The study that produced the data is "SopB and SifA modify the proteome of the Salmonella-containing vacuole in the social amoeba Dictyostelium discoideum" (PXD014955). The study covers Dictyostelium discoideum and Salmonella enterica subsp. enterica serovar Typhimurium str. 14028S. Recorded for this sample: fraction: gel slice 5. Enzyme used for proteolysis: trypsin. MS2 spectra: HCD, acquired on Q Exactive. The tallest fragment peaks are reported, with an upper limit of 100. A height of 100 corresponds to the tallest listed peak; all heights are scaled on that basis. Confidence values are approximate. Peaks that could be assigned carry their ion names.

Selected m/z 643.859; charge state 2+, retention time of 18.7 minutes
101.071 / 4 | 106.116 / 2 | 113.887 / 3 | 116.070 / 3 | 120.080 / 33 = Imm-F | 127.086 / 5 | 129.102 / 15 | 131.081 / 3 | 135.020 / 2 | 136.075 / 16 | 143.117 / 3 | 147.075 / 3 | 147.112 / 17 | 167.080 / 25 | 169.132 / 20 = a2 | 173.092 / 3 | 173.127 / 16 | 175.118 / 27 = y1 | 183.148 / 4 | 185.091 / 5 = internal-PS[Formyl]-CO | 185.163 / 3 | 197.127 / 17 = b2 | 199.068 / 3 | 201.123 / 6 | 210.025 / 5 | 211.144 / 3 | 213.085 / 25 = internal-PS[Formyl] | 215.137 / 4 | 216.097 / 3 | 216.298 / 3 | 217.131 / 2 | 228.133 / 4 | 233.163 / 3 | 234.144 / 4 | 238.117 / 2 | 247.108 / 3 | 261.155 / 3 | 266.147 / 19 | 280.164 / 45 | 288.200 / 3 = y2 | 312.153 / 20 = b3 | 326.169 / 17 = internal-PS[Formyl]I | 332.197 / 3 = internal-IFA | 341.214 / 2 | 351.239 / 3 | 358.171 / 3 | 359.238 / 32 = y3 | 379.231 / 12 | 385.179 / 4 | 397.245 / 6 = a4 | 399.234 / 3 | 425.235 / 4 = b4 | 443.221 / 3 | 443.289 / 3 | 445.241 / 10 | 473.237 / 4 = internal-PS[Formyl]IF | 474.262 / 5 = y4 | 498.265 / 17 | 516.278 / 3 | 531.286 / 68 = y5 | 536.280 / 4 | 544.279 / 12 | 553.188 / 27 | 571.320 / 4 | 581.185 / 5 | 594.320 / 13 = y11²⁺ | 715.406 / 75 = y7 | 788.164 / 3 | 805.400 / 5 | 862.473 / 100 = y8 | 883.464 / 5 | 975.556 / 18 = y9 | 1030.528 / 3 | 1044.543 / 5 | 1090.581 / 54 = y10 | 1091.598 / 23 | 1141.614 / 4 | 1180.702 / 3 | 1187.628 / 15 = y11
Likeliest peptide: VPS[Formyl]IFAIGDAIR - good, 90%
Mods: formylation on S3
Molecular formula: C59H95N15O17
Calculated mass: 1285.7030 Da
From protein: Dihydrolipoyl dehydrogenase, mitochondrial (lpd, Q54EW8)
Residues: 327-338
Species: Dictyostelium discoideum
Measured neutral mass: 1285.703 Da
Order not fixed by the main ion series: A6-I7